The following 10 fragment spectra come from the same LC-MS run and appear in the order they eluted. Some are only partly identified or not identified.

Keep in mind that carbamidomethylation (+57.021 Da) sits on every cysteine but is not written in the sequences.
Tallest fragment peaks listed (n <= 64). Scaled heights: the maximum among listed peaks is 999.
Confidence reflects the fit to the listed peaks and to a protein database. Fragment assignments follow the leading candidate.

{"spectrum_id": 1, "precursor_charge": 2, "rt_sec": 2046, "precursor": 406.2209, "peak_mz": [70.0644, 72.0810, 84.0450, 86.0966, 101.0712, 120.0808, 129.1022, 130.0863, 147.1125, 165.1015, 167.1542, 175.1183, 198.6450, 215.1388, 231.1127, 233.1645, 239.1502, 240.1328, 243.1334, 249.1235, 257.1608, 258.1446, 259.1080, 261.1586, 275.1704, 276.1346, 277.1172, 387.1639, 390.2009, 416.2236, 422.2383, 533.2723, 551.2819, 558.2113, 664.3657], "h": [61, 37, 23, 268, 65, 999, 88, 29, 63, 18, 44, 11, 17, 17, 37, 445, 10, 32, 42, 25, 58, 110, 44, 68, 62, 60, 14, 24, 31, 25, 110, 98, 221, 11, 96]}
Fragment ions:
y(1) +K	147.1125
y(4) +GFA	422.2383
y(5) +E	551.2819
b(2) +LF	261.1586
b(3) +E	390.2009
y(1)-H2O	129.1022
y(1)-NH3	130.0863
y(5)-H2O	533.2723
a(2)	233.1645
internal-FE-CO	249.1235
internal-FE-H2O	259.1080
internal-GFA	276.1346
internal-FE	277.1172
immonium E-H2O	84.0450
immonium L/I	86.0966
immonium F	120.0808
Peptide: LFEGFAK 0.75; or anything else 0.25

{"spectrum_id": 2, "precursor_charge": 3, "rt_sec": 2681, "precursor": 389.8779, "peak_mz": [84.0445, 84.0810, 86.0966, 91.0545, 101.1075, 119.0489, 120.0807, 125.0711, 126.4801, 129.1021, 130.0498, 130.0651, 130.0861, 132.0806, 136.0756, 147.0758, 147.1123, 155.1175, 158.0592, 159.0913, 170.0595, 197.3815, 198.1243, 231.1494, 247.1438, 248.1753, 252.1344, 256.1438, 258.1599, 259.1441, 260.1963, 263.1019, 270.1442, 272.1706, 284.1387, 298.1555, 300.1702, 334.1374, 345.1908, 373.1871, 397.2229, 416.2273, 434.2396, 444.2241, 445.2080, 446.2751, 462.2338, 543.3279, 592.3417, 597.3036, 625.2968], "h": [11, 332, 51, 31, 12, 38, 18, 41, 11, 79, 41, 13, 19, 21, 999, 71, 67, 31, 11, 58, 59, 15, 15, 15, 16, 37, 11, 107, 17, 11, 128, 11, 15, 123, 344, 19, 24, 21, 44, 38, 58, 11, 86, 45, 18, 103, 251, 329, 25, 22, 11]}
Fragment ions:
y(1) +K	147.1123
y(2) +I	260.1963
y(3) +W	446.2751
y(4) +P	543.3279
y(4)^2+	272.1706
y(7)^3+ +DAY	298.1555
b(4)	462.2338
b(5) +Y	625.2968
y(1)-H2O	129.1021
y(1)-NH3	130.0861
b(2)-H2O	258.1599
b(2)-NH3	259.1441
b(3)-H2O	373.1871
b(4)-H2O	444.2241
b(4)-NH3	445.2080
a(1)	101.1075
a(2)	248.1753
a(4)	434.2396
a(5)	597.3036
internal-PW-CO	256.1438
internal-FD	263.1019
internal-PW	284.1387
internal-WI	300.1702
internal-FDA	334.1374
internal-PWI	397.2229
immonium K-NH3	84.0810
immonium L/I	86.0966
immonium F	120.0807
immonium Y	136.0756
immonium W	159.0913
Peptide: KFDAYPWIK 0.99
Stretches of unproven order: K1-F2, D3-A4

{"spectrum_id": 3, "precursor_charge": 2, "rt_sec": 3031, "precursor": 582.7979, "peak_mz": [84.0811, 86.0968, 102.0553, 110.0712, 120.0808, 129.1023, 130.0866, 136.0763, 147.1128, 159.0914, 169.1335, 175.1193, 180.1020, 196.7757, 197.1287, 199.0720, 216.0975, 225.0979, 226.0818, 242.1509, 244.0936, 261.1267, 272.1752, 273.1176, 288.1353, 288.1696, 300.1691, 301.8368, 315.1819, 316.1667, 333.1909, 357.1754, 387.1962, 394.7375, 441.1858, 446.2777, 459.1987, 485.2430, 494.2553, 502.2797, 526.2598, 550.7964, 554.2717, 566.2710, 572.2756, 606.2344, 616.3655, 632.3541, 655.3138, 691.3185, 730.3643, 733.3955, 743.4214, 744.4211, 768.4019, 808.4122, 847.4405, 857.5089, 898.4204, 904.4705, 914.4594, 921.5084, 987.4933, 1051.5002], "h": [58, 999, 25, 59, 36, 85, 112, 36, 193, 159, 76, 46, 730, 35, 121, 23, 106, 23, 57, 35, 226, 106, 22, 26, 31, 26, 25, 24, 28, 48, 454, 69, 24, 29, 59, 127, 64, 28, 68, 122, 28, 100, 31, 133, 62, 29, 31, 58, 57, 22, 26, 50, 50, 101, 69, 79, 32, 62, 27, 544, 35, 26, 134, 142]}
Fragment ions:
y(1) +K	147.1128
y(2) +W	333.1909
y(3) +I	446.2777
y(4) +W	632.3541
y(5) +T	733.3955
y(6) +N	847.4405
y(7) +G	904.4705
y(8) +M(+15.99)	1051.5002
y(8)^2+	526.2598
b(2) +IM(+15.99)	261.1267
y(1)-H2O	129.1023
y(1)-NH3	130.0866
y(2)-H2O	315.1819
y(2)-NH3	316.1667
y(8)-CH4SO^2+	494.2553
b(2)-CH4SO	197.1287
b(7)-CH4SO	768.4019
precursor-CH4SO^2+	550.7964
internal-NT	216.0975
internal-WI-CO	272.1752
internal-GNT	273.1176
internal-TW	288.1353
internal-WI	300.1691
internal-GNTW	459.1987
immonium K-NH3	84.0811
immonium L/I	86.0968
immonium W	159.0914
Peptide: IM(+15.99)GNTWIWK 0.99
Stretches of unproven order: none

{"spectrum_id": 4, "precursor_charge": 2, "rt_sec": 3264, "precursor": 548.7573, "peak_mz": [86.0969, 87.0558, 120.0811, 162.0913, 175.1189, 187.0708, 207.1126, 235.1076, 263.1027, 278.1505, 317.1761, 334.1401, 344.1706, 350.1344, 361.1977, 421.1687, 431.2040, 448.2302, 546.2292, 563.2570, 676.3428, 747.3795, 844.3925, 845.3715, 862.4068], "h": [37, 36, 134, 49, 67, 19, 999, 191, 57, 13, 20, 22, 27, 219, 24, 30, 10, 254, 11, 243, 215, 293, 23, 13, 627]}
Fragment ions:
y(1) +R	175.1189
y(2) +W	361.1977
y(3) +S	448.2302
y(4) +D	563.2570
y(5) +L	676.3428
y(6) +A	747.3795
y(7) +D	862.4068
b(2) +SF	235.1076
b(3) +D	350.1344
b(4) +A	421.1687
y(2)-NH3	344.1706
y(3)-NH3	431.2040
y(4)-NH3	546.2292
y(7)-H2O	844.3925
y(7)-NH3	845.3715
a(2)	207.1126
internal-DA	187.0708
internal-FD	263.1027
internal-FDA	334.1401
immonium L/I	86.0969
immonium F	120.0811
Peptide: SFDALDSWR 0.99
Stretches of unproven order: S1-F2

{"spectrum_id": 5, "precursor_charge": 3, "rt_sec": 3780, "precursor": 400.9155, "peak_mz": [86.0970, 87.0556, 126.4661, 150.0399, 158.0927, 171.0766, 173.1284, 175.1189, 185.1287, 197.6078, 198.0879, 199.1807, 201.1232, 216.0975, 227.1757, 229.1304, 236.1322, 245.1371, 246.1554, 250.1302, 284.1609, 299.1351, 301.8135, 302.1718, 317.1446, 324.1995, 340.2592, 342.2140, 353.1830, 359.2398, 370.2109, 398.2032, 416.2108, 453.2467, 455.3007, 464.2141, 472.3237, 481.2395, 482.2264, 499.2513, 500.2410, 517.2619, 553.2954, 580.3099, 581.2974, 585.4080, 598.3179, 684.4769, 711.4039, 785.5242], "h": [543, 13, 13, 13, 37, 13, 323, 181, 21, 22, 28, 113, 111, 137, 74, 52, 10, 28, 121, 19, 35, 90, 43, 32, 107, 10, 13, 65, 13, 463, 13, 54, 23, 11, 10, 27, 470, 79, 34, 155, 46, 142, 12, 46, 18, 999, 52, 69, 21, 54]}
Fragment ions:
y(1) +R	175.1189
y(2) +A	246.1554
y(3) +L	359.2398
y(4) +I	472.3237
y(5) +L	585.4080
y(6) +V	684.4769
y(7) +T	785.5242
b(2) +SL	201.1232
b(3) +T	302.1718
b(4) +N	416.2108
b(5) +T	517.2619
y(1)-NH3	158.0927
y(2)-NH3	229.1304
y(3)-NH3	342.2140
y(4)-NH3	455.3007
b(3)-H2O	284.1609
b(4)-H2O	398.2032
b(5)-H2O	499.2513
b(6)-H2O	598.3179
b(7)-H2O	711.4039
a(2)	173.1284
internal-LA	185.1287
internal-TN-H2O	198.0879
internal-LI-CO	199.1807
internal-TN	216.0975
internal-LI	227.1757
internal-TNT-H2O	299.1351
internal-TNT	317.1446
internal-LIL	340.2592
immonium L/I	86.0970
immonium N	87.0556
Peptide: SLTNTVLILAR 0.99
Stretches of unproven order: S1-L2

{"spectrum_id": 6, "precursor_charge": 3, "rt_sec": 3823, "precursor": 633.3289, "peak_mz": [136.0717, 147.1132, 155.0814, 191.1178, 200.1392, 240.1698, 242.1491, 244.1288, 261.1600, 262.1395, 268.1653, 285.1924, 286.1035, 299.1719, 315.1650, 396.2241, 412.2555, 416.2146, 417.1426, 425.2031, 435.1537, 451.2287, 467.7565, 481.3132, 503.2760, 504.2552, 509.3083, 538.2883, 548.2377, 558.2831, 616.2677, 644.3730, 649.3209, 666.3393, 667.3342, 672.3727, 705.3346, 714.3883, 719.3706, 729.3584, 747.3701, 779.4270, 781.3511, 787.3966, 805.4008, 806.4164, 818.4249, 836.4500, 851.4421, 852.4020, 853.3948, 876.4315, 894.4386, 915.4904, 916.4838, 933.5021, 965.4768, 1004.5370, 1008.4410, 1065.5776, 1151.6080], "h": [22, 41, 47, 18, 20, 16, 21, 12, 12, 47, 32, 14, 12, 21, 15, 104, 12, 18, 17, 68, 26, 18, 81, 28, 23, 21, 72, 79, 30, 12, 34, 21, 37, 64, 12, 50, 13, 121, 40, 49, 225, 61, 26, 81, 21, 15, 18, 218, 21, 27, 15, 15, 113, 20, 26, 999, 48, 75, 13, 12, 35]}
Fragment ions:
y(1) +K	147.1132
y(2) +D	262.1395
y(3) +Y	425.2031
y(4) +L	538.2883
y(5) +Q	666.3393
y(6) +L	779.4270
y(7) +G	836.4500
y(8) +P	933.5021
y(9) +A	1004.5370
y(10) +F	1151.6080
b(2) +AK	200.1392
b(3) +D	315.1650
b(4) +T	416.2146
b(7) +SMI	747.3701
b(8) +F	894.4386
b(9) +A	965.4768
b(16)^2+	876.4315
y(2)-H2O	244.1288
y(5)-NH3	649.3209
y(8)-H2O	915.4904
y(8)-NH3	916.4838
b(6)-H2O	616.2677
b(7)-H2O	729.3584
a(7)	719.3706
internal-PG	155.0814
internal-LQ	242.1491
internal-IF	261.1600
internal-PGL	268.1653
internal-GLQ	299.1719
internal-PGLQ	396.2241
internal-GLQL	412.2555
internal-DTSM	435.1537
internal-PGLQL	509.3083
internal-PGLQLY	672.3727
Peptide: AKDTSMIFAPGLQLYDK 0.99
Stretches of unproven order: A1-K2, S5-I7

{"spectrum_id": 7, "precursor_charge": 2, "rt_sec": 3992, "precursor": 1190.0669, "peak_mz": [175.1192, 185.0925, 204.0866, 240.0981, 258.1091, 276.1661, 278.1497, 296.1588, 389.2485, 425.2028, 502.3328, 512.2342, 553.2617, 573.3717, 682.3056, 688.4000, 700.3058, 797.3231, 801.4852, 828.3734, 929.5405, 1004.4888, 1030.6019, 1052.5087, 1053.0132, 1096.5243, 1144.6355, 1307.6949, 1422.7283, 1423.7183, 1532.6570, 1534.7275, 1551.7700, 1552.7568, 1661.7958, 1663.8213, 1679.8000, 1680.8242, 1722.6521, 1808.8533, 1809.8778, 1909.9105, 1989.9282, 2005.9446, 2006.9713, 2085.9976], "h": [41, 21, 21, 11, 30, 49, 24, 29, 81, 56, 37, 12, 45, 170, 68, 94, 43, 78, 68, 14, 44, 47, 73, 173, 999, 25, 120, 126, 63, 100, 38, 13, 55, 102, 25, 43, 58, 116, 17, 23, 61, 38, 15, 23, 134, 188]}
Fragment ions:
y(1) +R	175.1192
y(2) +T	276.1661
y(3) +L	389.2485
y(4) +L	502.3328
y(5) +A	573.3717
y(6) +D	688.4000
y(7) +I	801.4852
y(8) +Q	929.5405
y(9) +T	1030.6019
y(10) +N	1144.6355
y(11) +Y	1307.6949
y(12) +D	1422.7283
y(13) +E	1551.7700
y(14) +Q	1679.8000
y(15) +E	1808.8533
y(16) +T	1909.9105
y(17) +P	2006.9713
y(18)^2+ +P	1052.5087
b(7)	700.3058
b(8) +Q	828.3734
y(13)-NH3	1534.7275
y(14)-H2O	1661.7958
y(17)-NH3	1989.9282
b(3)-H2O	258.1091
b(6)-H2O	553.2617
b(7)-H2O	682.3056
b(19)-H2O	2085.9976
internal-SP	185.0925
internal-PPT-H2O	278.1497
internal-PPT	296.1588
internal-PPTE	425.2028
Peptide: STSPPTEQEDYNTQIDALLTR 0.99
Stretches of unproven order: S1-S3

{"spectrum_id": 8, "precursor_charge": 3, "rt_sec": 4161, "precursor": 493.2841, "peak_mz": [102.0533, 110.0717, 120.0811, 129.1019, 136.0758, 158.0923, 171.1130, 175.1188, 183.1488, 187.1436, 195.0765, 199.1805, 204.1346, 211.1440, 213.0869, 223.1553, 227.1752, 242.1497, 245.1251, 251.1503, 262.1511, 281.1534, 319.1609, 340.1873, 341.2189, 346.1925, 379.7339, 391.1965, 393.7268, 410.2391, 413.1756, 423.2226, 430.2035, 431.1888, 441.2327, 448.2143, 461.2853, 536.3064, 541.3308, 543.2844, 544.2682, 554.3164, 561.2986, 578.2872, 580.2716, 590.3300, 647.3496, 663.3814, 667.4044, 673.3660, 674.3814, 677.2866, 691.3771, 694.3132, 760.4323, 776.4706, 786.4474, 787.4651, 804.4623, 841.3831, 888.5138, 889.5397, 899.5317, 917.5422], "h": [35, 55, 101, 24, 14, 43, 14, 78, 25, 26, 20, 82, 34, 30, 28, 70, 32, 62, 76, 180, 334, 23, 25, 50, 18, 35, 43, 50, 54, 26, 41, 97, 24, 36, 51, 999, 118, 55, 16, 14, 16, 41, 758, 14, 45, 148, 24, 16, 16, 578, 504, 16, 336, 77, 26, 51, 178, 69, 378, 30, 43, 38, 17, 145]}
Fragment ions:
y(1) +R	175.1188
y(2) +S	262.1511
y(3) +E	391.1965
y(4) +G	448.2143
y(5) +L	561.2986
y(5)^2+	281.1534
y(6) +L	674.3814
y(7) +L	787.4651
y(8) +T	888.5138
b(2) +HL	251.1503
b(4) +PI	461.2853
b(5) +E	590.3300
b(6) +T	691.3771
b(6)^2+	346.1925
b(7) +L	804.4623
b(8) +L	917.5422
y(1)-NH3	158.0923
y(2)-NH3	245.1251
y(4)-H2O	430.2035
y(4)-NH3	431.1888
y(5)-H2O	543.2844
y(5)-NH3	544.2682
b(6)-H2O	673.3660
b(7)-H2O	786.4474
b(7)-H2O^2+	393.7268
b(8)-H2O	899.5317
a(2)	223.1553
a(6)	663.3814
a(7)	776.4706
internal-LG	171.1130
internal-LP-CO	183.1488
internal-LL-CO	199.1805
internal-LP	211.1440
internal-LL	227.1752
internal-PIE	340.1873
internal-PIET	441.2327
internal-PIETL	554.3164
internal-PIETLL	667.4044
immonium H	110.0717
Peptide: HLPIETLLLGESR 0.99
Stretches of unproven order: H1-L2, P3-I4

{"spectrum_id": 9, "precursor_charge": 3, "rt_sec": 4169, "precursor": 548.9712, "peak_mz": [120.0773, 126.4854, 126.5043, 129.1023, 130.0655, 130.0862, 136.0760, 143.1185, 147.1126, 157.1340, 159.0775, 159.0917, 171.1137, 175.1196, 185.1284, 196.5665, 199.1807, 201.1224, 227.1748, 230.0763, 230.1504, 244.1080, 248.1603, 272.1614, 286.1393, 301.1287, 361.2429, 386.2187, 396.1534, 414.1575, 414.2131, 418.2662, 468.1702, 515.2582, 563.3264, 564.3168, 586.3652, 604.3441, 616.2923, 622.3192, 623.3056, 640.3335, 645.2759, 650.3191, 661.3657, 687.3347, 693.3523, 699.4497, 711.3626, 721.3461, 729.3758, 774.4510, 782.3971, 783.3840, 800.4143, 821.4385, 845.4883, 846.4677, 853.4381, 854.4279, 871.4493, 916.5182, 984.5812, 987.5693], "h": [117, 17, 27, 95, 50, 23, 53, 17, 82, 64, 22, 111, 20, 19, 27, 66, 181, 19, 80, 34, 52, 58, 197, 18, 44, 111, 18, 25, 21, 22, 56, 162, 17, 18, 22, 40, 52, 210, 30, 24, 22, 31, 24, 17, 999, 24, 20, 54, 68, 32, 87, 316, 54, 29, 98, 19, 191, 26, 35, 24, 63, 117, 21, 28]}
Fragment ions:
y(1) +K	147.1126
y(2) +T	248.1603
y(3) +I	361.2429
y(4) +G	418.2662
y(5) +W	604.3441
y(6) +G	661.3657
y(7) +L	774.4510
y(8) +A	845.4883
y(9) +A	916.5182
y(10) +A	987.5693
b(2) +LI	227.1748
b(7)	729.3758
b(8) +A	800.4143
b(9) +A	871.4493
y(1)-H2O	129.1023
y(1)-NH3	130.0862
y(2)-H2O	230.1504
y(4)-NH3^2+	201.1224
b(6)-H2O	640.3335
b(7)-H2O	711.3626
b(8)-H2O	782.3971
b(8)-NH3	783.3840
b(9)-H2O	853.4381
b(9)-NH3	854.4279
a(2)	199.1807
internal-LG-CO	143.1185
internal-AL-CO	157.1340
internal-LG	171.1137
internal-AL	185.1284
internal-ND	230.0763
internal-GW	244.1080
internal-GIT	272.1614
internal-GWG	301.1287
internal-LGWG	414.2131
immonium W	159.0917
Peptide: LINDTTAAALGWGITK 0.99
Stretches of unproven order: N3-T6

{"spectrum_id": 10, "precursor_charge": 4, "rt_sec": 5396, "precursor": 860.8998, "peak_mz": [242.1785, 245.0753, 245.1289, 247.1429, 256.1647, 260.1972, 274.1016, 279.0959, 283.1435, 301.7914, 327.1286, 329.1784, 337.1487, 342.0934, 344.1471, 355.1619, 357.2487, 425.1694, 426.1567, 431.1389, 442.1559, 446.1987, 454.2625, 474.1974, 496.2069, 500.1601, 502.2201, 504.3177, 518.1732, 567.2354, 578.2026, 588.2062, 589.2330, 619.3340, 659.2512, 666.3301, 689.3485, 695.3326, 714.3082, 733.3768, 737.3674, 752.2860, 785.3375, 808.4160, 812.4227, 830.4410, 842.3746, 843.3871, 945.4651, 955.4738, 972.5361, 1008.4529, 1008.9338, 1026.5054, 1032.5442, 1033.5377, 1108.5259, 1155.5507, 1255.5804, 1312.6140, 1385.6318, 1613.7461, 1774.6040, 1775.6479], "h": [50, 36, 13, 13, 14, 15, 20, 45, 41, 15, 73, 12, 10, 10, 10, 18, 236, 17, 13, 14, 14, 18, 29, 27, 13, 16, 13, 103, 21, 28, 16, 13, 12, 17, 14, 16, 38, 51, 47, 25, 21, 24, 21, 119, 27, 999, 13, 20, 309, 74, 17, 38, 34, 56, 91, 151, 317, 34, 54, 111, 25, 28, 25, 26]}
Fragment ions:
y(2) +LK	260.1972
y(3) +P	357.2487
y(4) +F	504.3177
y(5) +D	619.3340
y(6) +N	733.3768
y(7) +P	830.4410
y(8) +D	945.4651
y(9) +Y	1108.5259
y(10) +F	1255.5804
y(11) +G	1312.6140
b(4)	454.2625
b(8)	808.4160
b(9) +F	955.4738
b(10) +A	1026.5054
b(11) +E	1155.5507
b(13) +DD	1385.6318
b(15) +LD	1613.7461
b(19)^2+	1008.4529
y(7)-H2O	812.4227
internal-ED	245.0753
internal-FP	245.1289
internal-SAD	274.1016
internal-YD	279.0959
internal-DPN	327.1286
internal-PDAA	355.1619
internal-AEDD	431.1389
internal-DPND	442.1559
internal-PNDF	474.1974
internal-PDPDAA	567.2354
Peptide: IKPDPDAAFAEDDLDESADLGFYDPNDFPLK 0.99
Stretches of unproven order: I1-D4, P5-A8, L14-D15, E16-D19, L30-K31

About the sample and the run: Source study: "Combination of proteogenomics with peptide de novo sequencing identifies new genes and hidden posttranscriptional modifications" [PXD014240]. Sample origin: Sordaria macrospora. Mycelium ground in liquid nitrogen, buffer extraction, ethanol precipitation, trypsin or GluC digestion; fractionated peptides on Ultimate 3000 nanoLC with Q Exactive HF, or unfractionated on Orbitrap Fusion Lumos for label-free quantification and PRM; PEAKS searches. Recorded for this sample: strain: R19027 (wild type); genotype: wild type; genome: PRJNA391581; material: mycelium; time: 7 days; medium: BMM liquid medium; method: trypsin digestion, pH 8. For digestion, trypsin was used.